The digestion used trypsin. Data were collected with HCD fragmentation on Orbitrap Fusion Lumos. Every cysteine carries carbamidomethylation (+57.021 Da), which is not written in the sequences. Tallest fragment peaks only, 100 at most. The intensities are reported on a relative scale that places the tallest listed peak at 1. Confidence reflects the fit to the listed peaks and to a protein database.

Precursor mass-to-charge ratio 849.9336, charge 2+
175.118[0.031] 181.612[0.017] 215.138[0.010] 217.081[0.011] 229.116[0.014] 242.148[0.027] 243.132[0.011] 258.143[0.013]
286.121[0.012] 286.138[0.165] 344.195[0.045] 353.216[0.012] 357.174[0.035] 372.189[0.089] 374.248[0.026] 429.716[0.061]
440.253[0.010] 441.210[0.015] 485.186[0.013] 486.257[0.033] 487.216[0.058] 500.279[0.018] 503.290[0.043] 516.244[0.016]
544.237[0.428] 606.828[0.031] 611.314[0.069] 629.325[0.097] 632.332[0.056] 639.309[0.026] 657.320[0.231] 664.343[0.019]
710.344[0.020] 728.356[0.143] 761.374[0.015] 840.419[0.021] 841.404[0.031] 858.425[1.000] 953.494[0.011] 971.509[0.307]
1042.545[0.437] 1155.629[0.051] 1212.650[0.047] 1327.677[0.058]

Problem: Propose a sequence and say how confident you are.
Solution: {"(-17.03)-QFIDGLALPEEEKAR": "99%"}

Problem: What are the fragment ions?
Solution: 175.118 y1, 229.116 ID internal, 242.148 GLA internal, 258.143 EK internal, 286.138 IDG internal, 344.195 a3, 357.174 DGLA internal, 372.189 b3, 374.248 y3, 429.716 y7²⁺, 485.186 PEEE internal, 486.257 y8²⁺, 487.216 b4, 503.290 y4, 516.244 a5, 544.237 b5, 606.828 y11²⁺, 629.325 a6, 632.332 y5, 639.309 b6-H2O, 657.320 b6, 664.343 y12²⁺, 710.344 b7-H2O, 728.356 b7, 761.374 y6, 840.419 y7-H2O, 841.404 y7-NH3, 858.425 y7, 953.494 y8-H2O, 971.509 y8, 1042.545 y9, 1155.629 y10, 1212.650 y11, 1327.677 y12

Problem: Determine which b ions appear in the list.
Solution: b3, b4, b5, b6 and b7.

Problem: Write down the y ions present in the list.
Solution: y1, y3, y4, y5, y6, y7, y8, y9, y10, y11 and y12.